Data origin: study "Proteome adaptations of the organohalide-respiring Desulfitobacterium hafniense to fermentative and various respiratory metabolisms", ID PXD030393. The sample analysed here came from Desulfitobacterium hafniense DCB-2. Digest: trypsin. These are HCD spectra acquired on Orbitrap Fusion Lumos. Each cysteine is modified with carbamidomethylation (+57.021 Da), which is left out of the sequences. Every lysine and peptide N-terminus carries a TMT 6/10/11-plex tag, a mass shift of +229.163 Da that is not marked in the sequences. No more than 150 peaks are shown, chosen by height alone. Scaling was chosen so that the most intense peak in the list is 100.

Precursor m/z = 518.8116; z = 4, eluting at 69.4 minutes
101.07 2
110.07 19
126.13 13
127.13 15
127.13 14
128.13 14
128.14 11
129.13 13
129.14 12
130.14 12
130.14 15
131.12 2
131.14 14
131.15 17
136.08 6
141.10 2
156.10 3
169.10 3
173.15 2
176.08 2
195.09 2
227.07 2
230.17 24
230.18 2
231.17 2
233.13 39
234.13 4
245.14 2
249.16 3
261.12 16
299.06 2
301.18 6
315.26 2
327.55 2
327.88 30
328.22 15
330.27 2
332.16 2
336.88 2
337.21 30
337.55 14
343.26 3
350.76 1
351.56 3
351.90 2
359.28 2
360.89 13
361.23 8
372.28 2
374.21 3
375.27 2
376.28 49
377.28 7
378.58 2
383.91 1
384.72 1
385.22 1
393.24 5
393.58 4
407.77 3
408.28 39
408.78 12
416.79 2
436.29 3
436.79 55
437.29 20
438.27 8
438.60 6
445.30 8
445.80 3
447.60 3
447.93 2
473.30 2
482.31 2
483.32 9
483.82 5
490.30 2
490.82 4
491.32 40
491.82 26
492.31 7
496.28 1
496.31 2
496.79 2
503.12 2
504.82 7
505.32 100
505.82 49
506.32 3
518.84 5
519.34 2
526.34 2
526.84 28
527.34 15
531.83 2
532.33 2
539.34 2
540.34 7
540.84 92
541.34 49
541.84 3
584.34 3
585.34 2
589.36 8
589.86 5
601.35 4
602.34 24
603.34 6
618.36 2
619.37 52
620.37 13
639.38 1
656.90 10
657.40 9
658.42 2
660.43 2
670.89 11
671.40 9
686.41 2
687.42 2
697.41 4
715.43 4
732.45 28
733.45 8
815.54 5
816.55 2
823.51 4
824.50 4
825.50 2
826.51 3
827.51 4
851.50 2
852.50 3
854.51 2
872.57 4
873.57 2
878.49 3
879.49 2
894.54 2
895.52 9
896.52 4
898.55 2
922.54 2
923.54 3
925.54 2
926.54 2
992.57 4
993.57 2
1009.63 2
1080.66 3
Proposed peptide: IKDGHAPYLQDK
Certainty: 99%
Runners-up: none in contention
Theoretical neutral mass: 2071.2035 Da
Precursor mass error: +6.7 ppm
Intensity explained: 75%
Cleavages seen: 10 of 11
Source protein: Adenine deaminase (ade, B8FPU4)
Location: 194-205
Order not shown by the fragments: Q10-D11
Peak labels:
505.32  b5^2
540.84  b6^2
436.79  b4^2
619.37  y3
541.34  b6^2 iso1
505.82  b5^2 iso1
376.28  y1
408.28  b3^2
233.13  internal-PY-CO
337.21  b5^3
732.45  y4
602.34  y3-NH3
230.17  tag ion
437.29  b4^2 iso1
110.07  immonium H
131.15  reporter
261.12  internal-PY
127.13  reporter
130.14  reporter
128.13  reporter
337.55  b5^3 iso1
131.14  reporter
127.13  reporter
360.89  b6^3
126.13  reporter
620.37  y3 iso1
129.13  reporter
129.14  reporter
130.14  reporter
408.78  b3^2 iso1
128.14  reporter
670.89  b8^2
895.52  y5
671.40  b8^2 iso1
361.23  b6^3 iso1
733.45  y4 iso1
589.36  b7^2
377.28  y1 iso1
136.08  immonium Y
301.18  y3-H2O^2
603.34  y3-NH3 iso1
393.24  b7^3
815.54  b3
589.86  b7^2 iso1
601.35  y3-H2O
234.13  internal-PY-CO iso1
715.43  y4-NH3
393.58  b7^3 iso1
896.52  y5 iso1
872.57  b4
992.57  y6
878.49  y5-NH3
169.10  internal-AP
447.60  b8^3
374.21  internal-PYL
343.26  b1
541.84  b6^2 iso2
506.32  b5^2 iso2
1080.66  b6
1009.63  b5
315.26  a1
531.83  b6-H2O^2
496.79  y6^2
101.07  immonium Q
447.93  b8^3 iso1
993.57  y6 iso1
473.30  y2-H2O
141.10  internal-AP-CO
332.16  internal-APY
231.17  tag ion iso1
532.33  b6-H2O^2 iso1
195.09  internal-GH
879.49  y5-NH3 iso1
873.57  b4 iso1
816.55  b3 iso1
496.31  b5-H2O^2
350.76  b2^2